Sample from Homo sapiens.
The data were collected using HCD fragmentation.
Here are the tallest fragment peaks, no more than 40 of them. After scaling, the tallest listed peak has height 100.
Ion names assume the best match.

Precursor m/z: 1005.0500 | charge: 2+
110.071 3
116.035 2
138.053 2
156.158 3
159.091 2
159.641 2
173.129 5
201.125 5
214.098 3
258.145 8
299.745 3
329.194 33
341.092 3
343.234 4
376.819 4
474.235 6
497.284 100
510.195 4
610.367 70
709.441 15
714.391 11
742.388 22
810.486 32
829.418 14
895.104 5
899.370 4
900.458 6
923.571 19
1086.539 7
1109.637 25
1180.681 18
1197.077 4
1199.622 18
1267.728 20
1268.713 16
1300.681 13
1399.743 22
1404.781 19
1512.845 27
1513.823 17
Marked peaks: 110.07 is H immonium | 159.09 is W immonium | 173.13 is a2 | 201.13 is b2 | 258.15 is b3 | 329.19 is y3 | 497.28 is y5 | 610.37 is y6 | 709.44 is y7 | 714.39 is a7 | 742.39 is b7 | 810.49 is y8 | 829.42 is b8 | 900.46 is b9 | 923.57 is y9 | 1086.54 is b10 | 1109.64 is y10 | 1180.68 is y11 | 1199.62 is b11 | 1267.73 is y12 | 1300.68 is b12 | 1399.74 is b13 | 1404.78 is y13
Candidates:
#1 SIGISFHSAWLTVLPAPGR: 99%
Elemental formula: C94H145N25O24
From protein: Fibroblast growth factor receptor 2 (FGFR2, P21802)
Protein positions: 347-365
Measured neutral mass: 2008.085 Da
Order not fixed by the main ion series: S1-I2, I4-F6, P15-A16, P17-R19